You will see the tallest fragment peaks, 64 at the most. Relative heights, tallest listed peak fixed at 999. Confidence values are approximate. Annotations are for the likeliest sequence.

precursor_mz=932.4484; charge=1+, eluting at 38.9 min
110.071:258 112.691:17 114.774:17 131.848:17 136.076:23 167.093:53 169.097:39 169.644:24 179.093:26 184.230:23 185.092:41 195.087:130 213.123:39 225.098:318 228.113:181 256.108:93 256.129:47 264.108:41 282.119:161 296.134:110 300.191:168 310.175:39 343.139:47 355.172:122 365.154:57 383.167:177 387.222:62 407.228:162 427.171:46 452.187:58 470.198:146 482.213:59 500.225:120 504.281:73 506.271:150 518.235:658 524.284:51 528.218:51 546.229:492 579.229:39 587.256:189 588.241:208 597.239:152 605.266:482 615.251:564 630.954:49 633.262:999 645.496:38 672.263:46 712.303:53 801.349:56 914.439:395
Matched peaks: y3 +PAL at 300.191; y4 +S at 387.222; y5 +H at 524.284; b5 at 546.229; b6 +S at 633.262; b8 +PA at 801.349; y5-H2O at 506.271; b5-H2O at 528.218; b6-H2O at 615.251; b7-H2O at 712.303; a5 at 518.235; a6 at 605.266; prec-H2O at 914.439; int GH-CO at 167.093; int PA at 169.097; int SP at 185.092; int GH at 195.087; int HS at 225.098; int SPA at 256.129; int GHS-H2O at 264.108; int GHS at 282.119; int TGH at 296.134; int STGH at 383.167; H immonium at 110.071; Y immonium at 136.076
Top hit: YSTGHSPAL
Estimated probability: 0.99
Formula: C41H61N11O14
Monoisotopic mass: 931.4399 Da
Precursor mass error: +1.3 ppm
Backbone bonds with an ion: 4 of 8
Species: Homo sapiens
Order not shown by the fragments: Y1-G4, P7-A8

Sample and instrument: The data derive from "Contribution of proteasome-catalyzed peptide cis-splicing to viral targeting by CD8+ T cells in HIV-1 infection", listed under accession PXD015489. This sample is of Homo sapiens origin. Sample conditions: strain: CD4.221 HLA-C*03:03 transfectant; material: B cell line cells; treatment: HIV-1 NL4-3 infection; extract: HLA class I-bound peptides (W6/32 immunoprecipitation). A protease was not used on the sample before the peptides were measured. Note that the instrument was Orbitrap Fusion Lumos.